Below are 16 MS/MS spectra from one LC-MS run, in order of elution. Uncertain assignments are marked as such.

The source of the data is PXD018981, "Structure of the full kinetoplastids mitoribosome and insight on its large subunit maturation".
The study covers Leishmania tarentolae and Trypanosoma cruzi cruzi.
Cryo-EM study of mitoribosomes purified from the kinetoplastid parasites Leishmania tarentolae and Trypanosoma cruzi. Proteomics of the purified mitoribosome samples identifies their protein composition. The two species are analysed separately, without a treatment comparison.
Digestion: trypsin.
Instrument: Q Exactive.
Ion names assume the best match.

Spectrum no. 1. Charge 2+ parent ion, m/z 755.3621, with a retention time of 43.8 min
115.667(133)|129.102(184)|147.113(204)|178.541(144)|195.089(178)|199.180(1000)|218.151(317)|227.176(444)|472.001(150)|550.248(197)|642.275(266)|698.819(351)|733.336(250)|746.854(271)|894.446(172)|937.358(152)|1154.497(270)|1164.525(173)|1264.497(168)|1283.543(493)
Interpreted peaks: y1+ +K 147.113; y2+ +A 218.151; y10+ 1154.497; y11+ +E 1283.543; y11++ 642.275; y12++ +L 698.819; b2+ +LL 227.176; b5+ +EGD[Cation:Na] 550.248; b10+ 1164.525; y1-H2O+ 129.102; a2+ 199.180; p-NH3++ 746.854
Call: LLEGDTQEQQQAK plus a sodium ion in place of a proton (+21.982 Da), site not determined (strong)
Neutral mass: 1508.710 Da

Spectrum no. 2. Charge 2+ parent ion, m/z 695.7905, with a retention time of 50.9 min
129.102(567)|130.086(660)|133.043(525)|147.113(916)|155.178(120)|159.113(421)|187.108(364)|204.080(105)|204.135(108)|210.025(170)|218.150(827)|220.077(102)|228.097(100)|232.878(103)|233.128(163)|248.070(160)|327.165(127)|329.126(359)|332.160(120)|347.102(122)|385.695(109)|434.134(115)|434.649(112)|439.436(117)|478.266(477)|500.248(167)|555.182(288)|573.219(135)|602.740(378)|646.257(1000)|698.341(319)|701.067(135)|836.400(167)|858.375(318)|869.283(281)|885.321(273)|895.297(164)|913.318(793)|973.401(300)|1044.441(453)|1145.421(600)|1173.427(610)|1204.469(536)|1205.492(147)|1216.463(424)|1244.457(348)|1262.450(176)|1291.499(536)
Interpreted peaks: y1+ +K 147.113; y2+ +A 218.150; y4+ +PY 478.266; y7+ +C[Carbamidomethyl]PT 836.400; y8+ +D[Cation:Na] 973.401; y9+ +A 1044.441; y10+ +C[Carbamidomethyl] 1204.469; y10++ 602.740; y11+ +S 1291.499; y11++ 646.257; b2+ +VS 187.108; b5+ +C[Carbamidomethyl]AD[Cation:Na] 555.182; b8+ +C[Carbamidomethyl]PT 913.318; b10+ +PY 1173.427; b11+ +A 1244.457; y1-H2O+ 129.102; y1-NH3+ 130.086; b3-H2O+ 329.126; b8-H2O+ 895.297; a2+ 159.113; a8+ 885.321; internal SC[Carbamidomethyl] 248.070; internal PYA 332.160; immonium C(cam) 133.043
Call: VSC[Carbamidomethyl]ADC[Carbamidomethyl]PTPYAK + a sodium ion in place of a proton (+21.982 Da) (site open) (strong)
Neutral mass: 1389.566 Da

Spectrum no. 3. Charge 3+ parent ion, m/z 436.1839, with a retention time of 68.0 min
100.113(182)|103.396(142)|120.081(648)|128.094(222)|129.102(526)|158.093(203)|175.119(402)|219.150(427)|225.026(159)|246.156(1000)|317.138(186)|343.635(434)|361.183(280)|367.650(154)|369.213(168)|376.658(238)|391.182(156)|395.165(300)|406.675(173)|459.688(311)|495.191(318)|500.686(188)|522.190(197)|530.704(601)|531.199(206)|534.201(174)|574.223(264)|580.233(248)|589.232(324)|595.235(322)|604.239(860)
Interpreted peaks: y1+ +R 175.119; y2+ +A 246.156; y3+ +D 361.183; y9++ 530.704; y10++ +F 604.239; y1-NH3+ 158.093; y9-NH3++ 522.190; y10-H2O++ 595.235; a2+ 219.150; immonium F 120.081
Call: VFAPYNSEDAR with a calcium ion in place of two protons (+37.947 Da); the site is not settled (strong)
Neutral mass: 1305.530 Da

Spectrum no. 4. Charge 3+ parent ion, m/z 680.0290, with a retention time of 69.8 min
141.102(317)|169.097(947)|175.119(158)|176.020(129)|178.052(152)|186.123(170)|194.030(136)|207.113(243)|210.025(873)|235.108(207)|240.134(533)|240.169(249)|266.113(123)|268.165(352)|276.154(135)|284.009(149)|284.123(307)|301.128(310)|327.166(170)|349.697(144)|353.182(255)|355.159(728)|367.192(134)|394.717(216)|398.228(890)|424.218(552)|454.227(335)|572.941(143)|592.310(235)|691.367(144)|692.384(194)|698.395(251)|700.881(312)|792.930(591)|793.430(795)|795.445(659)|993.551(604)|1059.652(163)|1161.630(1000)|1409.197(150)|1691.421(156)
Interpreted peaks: y1+ +R 175.119; y7+ 698.395; y7++ 349.697; y8+ +P 795.445; y8++ 398.228; y10+ +PT 993.551; y12+ +PA 1161.630; y15++ +PAA 700.881; y17++ +PS 792.930; b3+ +DAP 284.123; b4+ +A 355.159; b5+ +V 454.227; y15-NH3++ 692.384; b3-H2O+ 266.113; a4+ 327.166; internal AP-CO 141.102; internal AP 169.097; internal GK 186.123; internal APA 240.134; internal PAV 268.165; internal PSPA 353.182; internal PSPAA 424.218; y17++ iso1 793.430
Call: DAPAVPSPAAPAPTPPPSGGKR (strong)
Modifications: none; Precursor error: +0.4 ppm; Neutral mass: 2037.065 Da

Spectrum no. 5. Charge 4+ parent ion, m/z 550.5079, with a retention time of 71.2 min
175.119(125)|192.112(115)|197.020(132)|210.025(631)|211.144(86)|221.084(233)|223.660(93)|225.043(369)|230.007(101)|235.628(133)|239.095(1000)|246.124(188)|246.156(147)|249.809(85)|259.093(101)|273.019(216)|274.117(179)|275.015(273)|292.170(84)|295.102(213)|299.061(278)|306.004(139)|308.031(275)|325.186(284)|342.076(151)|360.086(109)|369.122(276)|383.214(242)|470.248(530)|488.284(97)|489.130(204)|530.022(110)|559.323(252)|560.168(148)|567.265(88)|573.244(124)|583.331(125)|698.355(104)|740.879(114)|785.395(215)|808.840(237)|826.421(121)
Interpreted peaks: y1+ +R 175.119; y2+ +A 246.156; y3+ +H 383.214; y3++ 192.112; y4+ +S 470.248; y4++ 235.628; y5+ +L 583.331; y5++ 292.170; y6+ +D 698.355; y7+ +S 785.395; b3+ +C[Pyro-carbamidomethyl]SE 360.086; b4+ +E 489.130; b5+ +A 560.168; b15++ 808.840; b3-H2O+ 342.076
Call: C[Pyro-carbamidomethyl]SEEALKKANDGQSDLSHAR (moderate)
Neutral mass: 2198.002 Da

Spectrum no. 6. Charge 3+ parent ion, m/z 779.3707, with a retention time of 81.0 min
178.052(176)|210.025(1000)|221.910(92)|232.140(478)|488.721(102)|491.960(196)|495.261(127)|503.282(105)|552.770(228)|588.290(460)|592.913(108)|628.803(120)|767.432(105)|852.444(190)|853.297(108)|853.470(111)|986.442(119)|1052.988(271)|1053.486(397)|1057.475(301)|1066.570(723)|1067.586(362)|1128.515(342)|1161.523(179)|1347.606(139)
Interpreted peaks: y2+ +GR 232.140; y9++ 495.261; y10++ +D 552.770; y11++ +A 588.290; b10+ 1161.523; b12+ +AD 1347.606; b19++ 1052.988; b19++ iso1 1053.486
Call: MMQAMSRPLN[Deamidated]ADRTITGNDGR (weak)
Neutral mass: 2335.090 Da

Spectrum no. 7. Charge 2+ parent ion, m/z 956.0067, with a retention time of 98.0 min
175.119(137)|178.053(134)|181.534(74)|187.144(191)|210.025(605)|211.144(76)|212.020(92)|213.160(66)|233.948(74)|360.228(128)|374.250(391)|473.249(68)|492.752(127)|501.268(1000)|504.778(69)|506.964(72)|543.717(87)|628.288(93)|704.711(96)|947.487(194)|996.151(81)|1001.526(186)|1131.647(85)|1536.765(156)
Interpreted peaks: y1+ +R 175.119; y3+ +KA 374.250; y8+ 1001.526; y8++ 501.268; b2+ +VL 213.160; b3+ +F 360.228; b13+ 1536.765; y8-NH3++ 492.752; internal PQRMD 628.288
Call: VLFYLSADPQRMDKAR at M+1 (strong)
Modifications: none; Neutral mass: 1909.999 Da (M+1 peak)

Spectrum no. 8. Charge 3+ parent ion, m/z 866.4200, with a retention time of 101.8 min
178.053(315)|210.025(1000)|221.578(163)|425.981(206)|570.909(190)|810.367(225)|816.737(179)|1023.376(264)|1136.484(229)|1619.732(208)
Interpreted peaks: y8+ 1136.484; y12+ 1619.732; y12++ 810.367
Call: LGYKTEIATPEEKIYDDEYYR at M+1 (weak)
Neutral mass: 2596.238 Da (M+1 peak)

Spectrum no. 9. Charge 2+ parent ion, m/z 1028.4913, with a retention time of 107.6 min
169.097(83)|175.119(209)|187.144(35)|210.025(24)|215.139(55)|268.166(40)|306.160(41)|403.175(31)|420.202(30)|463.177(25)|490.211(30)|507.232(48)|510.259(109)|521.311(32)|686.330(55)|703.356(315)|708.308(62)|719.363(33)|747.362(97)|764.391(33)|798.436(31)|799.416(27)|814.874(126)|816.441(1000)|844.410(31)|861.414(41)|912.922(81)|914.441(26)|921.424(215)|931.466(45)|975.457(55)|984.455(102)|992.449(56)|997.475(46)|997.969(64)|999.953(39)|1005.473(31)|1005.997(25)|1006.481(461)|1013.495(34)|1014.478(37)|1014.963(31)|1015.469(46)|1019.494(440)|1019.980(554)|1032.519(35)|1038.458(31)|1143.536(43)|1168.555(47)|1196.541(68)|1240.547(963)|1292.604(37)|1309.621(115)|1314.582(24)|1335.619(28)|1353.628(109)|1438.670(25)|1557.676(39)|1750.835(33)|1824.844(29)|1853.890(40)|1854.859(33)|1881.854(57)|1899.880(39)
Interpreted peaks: y1+ +R 175.119; y2+ +M 306.160; y3+ +N 420.202; y4+ +S 507.232; y6+ +PV 703.356; y7+ +I 816.441; y8+ +D 931.466; y9+ +T 1032.519; y11+ +NY 1309.621; y16++ 921.424; b2+ +LT 215.139; b7+ 747.362; b8+ +N 861.414; b11+ +YTD 1240.547; b12+ +I 1353.628; b16+ 1750.835; b17+ +M 1881.854; y3-NH3+ 403.175; y4-NH3+ 490.211; y6-NH3+ 686.330; y7-H2O+ 798.436; y7-NH3+ 799.416; y8-NH3+ 914.441; y11-NH3+ 1292.604; y13-NH3+ 1557.676; y16-NH3++ 912.922; b12-H2O+ 1335.619; a2+ 187.144; p-H2O++ 1019.494; p-NH3++ 1019.980; internal PA 169.097; internal PAV 268.166
Call: LTPAVNENYTDIPVSNMR with a sodium ion in place of a proton (+21.982 Da) (unlocalised) (strong)
Neutral mass: 2054.968 Da

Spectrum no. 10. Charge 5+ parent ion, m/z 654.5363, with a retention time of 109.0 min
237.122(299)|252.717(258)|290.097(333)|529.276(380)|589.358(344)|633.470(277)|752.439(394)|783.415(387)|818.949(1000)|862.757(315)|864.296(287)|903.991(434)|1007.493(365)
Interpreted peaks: y7+ 752.439; y11++ 589.358; y14++ +C[Carbamidomethyl]ID 783.415; y15++ +A 818.949; y17++ +GI 903.991; internal SSD 290.097
Call: AYQLMHSEISSDVGIAC[Carbamidomethyl]IDPSKLPGHSKVK at M+1 (weak)
Neutral mass: 3267.645 Da (M+1 peak)

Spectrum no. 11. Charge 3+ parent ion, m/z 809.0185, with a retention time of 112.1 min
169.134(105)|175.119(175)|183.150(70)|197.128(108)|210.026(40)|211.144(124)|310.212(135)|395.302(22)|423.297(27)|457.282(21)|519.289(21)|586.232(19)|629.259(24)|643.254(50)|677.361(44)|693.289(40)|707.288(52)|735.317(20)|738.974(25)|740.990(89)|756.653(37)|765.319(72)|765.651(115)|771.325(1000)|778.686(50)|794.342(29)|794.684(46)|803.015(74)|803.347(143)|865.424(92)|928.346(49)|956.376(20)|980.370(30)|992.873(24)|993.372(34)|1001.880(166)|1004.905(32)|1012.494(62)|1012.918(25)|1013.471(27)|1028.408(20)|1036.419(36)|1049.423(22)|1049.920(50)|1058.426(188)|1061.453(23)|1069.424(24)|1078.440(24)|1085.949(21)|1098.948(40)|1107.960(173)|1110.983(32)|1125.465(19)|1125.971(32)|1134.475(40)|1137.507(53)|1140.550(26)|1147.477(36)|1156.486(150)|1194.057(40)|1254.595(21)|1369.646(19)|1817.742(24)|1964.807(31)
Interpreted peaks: y1+ +R 175.119; y4+ +SKE 519.289; y6+ +GT 677.361; y8+ +GM 865.424; y9+ +F 1012.494; y10+ +Q 1140.550; y11+ +N 1254.595; y15++ 928.346; y16++ +F 1001.880; y17++ +I 1058.426; y18++ +V 1107.960; y18+++ 738.974; y19++ +P 1156.486; y19+++ 771.325; b2+ +IP 211.144; b3+ +V 310.212; b4+ +I 423.297; b18++ 1061.453; b19++ +E 1125.971; y16-H2O++ 992.873; y16-NH3++ 993.372; y17-H2O++ 1049.423; y17-NH3++ 1049.920; y18-H2O++ 1098.948; y19-H2O++ 1147.477; a2+ 183.150; a4+ 395.302; p-H2O+++ 803.015; p-NH3+++ 803.347; internal PV-CO 169.134; internal PV 197.128; internal PVIF 457.282
Call: IPVIFC[Carbamidomethyl]C[Carbamidomethyl]ENNQFGMGTSKER + a calcium ion in place of two protons (+37.947 Da) (site open) (strong)
Neutral mass: 2424.034 Da

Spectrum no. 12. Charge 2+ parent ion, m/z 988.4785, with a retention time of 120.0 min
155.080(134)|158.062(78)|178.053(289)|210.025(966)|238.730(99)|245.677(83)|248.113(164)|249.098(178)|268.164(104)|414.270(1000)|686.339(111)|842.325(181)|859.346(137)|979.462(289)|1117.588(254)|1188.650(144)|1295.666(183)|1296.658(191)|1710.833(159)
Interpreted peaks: y4+ 414.270; y10+ 1117.588; y11+ +A 1188.650; y15+ 1710.833; b7+ 859.346; b2-H2O+ 248.113; b2-NH3+ 249.098; b7-NH3+ 842.325; p-H2O++ 979.462; internal PG 155.080; internal PGL 268.164
Call: QHSQC[Carbamidomethyl]FAPWYASVPGLK (strong)
Modifications: carbamidomethylation on C5; Precursor error: +0.7 ppm; Neutral mass: 1974.942 Da

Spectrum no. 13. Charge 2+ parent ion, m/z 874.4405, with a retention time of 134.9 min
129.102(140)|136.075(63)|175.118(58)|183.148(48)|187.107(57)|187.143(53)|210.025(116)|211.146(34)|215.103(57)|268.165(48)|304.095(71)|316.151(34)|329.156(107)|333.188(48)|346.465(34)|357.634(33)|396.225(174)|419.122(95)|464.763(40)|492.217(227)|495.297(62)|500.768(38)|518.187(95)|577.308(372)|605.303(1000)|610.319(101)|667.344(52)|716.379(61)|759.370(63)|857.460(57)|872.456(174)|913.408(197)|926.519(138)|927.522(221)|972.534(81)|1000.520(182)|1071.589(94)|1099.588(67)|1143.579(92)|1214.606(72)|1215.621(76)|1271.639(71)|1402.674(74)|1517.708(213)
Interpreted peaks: y11+ 1143.579; b3+ +RGD 329.156; b4+ +Y 492.217; b5+ +I 605.303; b7+ +PG 759.370; b8+ +L 872.456; b9+ +Q 1000.520; b9++ 500.768; b10+ +V 1099.588; b11+ +D 1214.606; b12+ +G 1271.639; b13+ +M 1402.674; b14+ +D 1517.708; a5+ 577.308; a10+ 1071.589; internal VD-CO 187.107; internal VD 215.103; internal IPG 268.165; internal DGM 304.095; internal PGLQ 396.225; internal DGMD 419.122; internal PGLQVD 610.319; immonium Y 136.075
Call: RGDYIPGLQVDGMDVL (very strong)
Modifications: none; Precursor error: +3.1 ppm; Neutral mass: 1746.866 Da

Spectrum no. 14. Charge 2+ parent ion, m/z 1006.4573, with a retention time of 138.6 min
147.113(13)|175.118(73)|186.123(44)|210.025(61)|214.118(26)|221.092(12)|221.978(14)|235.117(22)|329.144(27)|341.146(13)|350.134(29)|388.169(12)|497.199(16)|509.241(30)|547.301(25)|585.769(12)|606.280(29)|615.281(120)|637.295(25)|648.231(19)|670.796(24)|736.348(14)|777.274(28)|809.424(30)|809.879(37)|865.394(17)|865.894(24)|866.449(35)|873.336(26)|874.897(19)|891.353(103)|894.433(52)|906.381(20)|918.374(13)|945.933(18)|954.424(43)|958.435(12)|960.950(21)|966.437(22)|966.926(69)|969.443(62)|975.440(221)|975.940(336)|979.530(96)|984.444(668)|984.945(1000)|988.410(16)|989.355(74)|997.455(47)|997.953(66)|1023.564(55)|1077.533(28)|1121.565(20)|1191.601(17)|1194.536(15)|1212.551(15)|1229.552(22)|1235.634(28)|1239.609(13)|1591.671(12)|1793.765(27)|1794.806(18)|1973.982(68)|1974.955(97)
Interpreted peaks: y1+ +R 175.118; y7+ 809.424; y9+ +LT 1023.564; y11+ +PD 1235.634; b2+ +YG 221.092; b3+ +E 350.134; b4+ +F 497.199; b6+ +IE[Cation:Ca] 777.274; b8+ +PD 989.355; b14+ 1591.671; y5-H2O+ 547.301; y10-NH3+ 1121.565; p-H2O++ 997.455; p-NH3++ 997.953
Call: YGEFIEPDLTPFSGVFR with a calcium ion in place of two protons (+37.947 Da) (unlocalised) (weak)
Neutral mass: 2010.900 Da

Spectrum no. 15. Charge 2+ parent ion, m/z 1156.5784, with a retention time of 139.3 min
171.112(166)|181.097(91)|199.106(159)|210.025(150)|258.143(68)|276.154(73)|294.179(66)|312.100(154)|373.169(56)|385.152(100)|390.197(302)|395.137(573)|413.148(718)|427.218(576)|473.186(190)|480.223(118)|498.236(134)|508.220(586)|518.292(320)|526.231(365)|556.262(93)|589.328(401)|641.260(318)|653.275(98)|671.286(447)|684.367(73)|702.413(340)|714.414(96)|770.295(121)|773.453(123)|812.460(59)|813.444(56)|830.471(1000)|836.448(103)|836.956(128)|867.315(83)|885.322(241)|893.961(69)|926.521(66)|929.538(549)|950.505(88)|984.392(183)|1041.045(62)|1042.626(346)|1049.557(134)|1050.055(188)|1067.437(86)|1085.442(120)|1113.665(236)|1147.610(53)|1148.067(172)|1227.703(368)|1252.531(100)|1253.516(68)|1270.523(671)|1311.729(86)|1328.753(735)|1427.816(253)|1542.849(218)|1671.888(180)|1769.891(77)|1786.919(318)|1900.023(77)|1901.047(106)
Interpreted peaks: y2+ +EK 276.154; y3+ +N 390.197; y4+ +K 518.292; y5+ +A 589.328; y6+ +L 702.413; y7+ +A 773.453; y8+ +G 830.471; y9+ +V 929.538; y10+ +L 1042.626; y11+ +A 1113.665; y12+ +N 1227.703; y13+ +T 1328.753; y14+ +V 1427.816; y14++ 714.414; y15+ +D 1542.849; y16+ +E 1671.888; y16++ 836.448; y17+ +D 1786.919; y17++ 893.961; y18++ +L 950.505; y20++ +PT 1049.557; b3+ +C[Pyro-carbamidomethyl]AP 312.100; b4+ +T 413.148; b5+ +L 526.231; b6+ +D 641.260; b7+ +E 770.295; b8+ +D 885.322; b9+ +V 984.392; b10+ +T 1085.442; b12+ +NA 1270.523; y2-H2O+ 258.143; y3-NH3+ 373.169; y8-H2O+ 812.460; y8-NH3+ 813.444; y13-NH3+ 1311.729; y17-NH3+ 1769.891; y20-NH3++ 1041.045; b4-H2O+ 395.137; b5-H2O+ 508.220; b8-H2O+ 867.315; b10-H2O+ 1067.437; a4+ 385.152; a5+ 498.236; p-NH3++ 1148.067; internal PT-CO 171.112; internal PT-H2O 181.097; internal PT 199.106; internal PTLD 427.218; internal LDED 473.186; internal PTLDE 556.262; internal PTLDED 671.286; y16++ iso1 836.956; y20++ iso1 1050.055
Call: C[Pyro-carbamidomethyl]APTLDEDVTNALVGALAKNEK (moderate)
Neutral mass: 2311.142 Da

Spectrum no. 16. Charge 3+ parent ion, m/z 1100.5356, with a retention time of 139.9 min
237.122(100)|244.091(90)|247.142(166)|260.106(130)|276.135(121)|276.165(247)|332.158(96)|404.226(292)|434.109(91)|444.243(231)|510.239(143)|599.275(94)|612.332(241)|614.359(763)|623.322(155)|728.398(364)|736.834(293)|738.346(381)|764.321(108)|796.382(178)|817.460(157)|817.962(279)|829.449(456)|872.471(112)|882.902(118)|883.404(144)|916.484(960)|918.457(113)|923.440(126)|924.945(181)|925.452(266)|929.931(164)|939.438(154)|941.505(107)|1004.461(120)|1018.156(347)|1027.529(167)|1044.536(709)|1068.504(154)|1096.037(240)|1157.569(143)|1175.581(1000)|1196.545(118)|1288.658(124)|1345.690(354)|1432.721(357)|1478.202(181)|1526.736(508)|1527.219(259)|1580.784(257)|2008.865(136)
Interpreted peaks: y2+ +TR 276.165; y3+ +Q 404.226; y5+ +PI 614.359; y6+ +N 728.398; y7+ +T 829.449; y8+ +S 916.484; y9+ +Q 1044.536; y10+ +M 1175.581; y11+ +L 1288.658; y12+ +G 1345.690; y13+ +S 1432.721; y21++ 1157.569; b2+ +FV 247.142; y9-NH3+ 1027.529; b6-H2O+ 738.346; internal MQ 260.106
Call: FVPPWELDGKSADEFFSGLMQSTNPIQTR at M+2 (strong)
Modifications: none; Neutral mass: 3298.585 Da (M+2 peak)